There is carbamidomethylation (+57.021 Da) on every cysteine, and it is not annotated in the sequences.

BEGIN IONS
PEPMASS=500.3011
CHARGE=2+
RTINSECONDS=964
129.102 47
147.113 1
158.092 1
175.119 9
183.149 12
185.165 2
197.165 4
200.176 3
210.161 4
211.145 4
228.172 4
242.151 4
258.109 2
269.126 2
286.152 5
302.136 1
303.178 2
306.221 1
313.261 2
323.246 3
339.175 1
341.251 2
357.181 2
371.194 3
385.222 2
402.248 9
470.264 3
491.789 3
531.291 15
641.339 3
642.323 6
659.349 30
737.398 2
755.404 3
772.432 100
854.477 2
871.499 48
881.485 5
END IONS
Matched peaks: y1 at 175.12 | y2 at 303.18 | y3 at 402.25 | y4 at 531.29 | y5 at 659.35 | y6 at 772.43 | y7 at 871.50 | b2 at 228.17 | b3 at 341.25 | y1-NH3 at 158.09 | y2-NH3 at 286.15 | y3-NH3 at 385.22 | y5-H2O at 641.34 | y5-NH3 at 642.32 | y6-NH3 at 755.40 | y7-NH3 at 854.48 | b2-H2O at 210.16 | b2-NH3 at 211.15 | b3-H2O at 323.25 | a2 at 200.18 | a3 at 313.26 | p-NH3^2 at 491.79 | internal LQ at 242.15 | internal QE at 258.11 | internal QEV at 357.18 | internal LQE at 371.19 | internal VLQE at 470.26
Peptide candidates:
* KVLQEVQR (high, 99%)
Modified residues: none
Molecular formula: C43H78N14O13
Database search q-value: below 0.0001
Protein match: Thiol S-methyltransferase TMT1B (Tmt1b, Q9DD20)
Observed mass: 998.588 Da
Order not shown by the fragments: none

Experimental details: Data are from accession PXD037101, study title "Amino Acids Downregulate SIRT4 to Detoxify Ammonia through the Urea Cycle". Source species: Mus musculus. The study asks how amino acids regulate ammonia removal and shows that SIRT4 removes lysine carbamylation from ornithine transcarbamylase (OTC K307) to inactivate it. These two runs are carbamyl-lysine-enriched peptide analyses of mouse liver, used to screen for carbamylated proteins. Recorded for this sample: material: liver; extract: carbamyl-lysine peptide immunoenrichment. The protease here was trypsin. Measured on Orbitrap Fusion Lumos (HCD).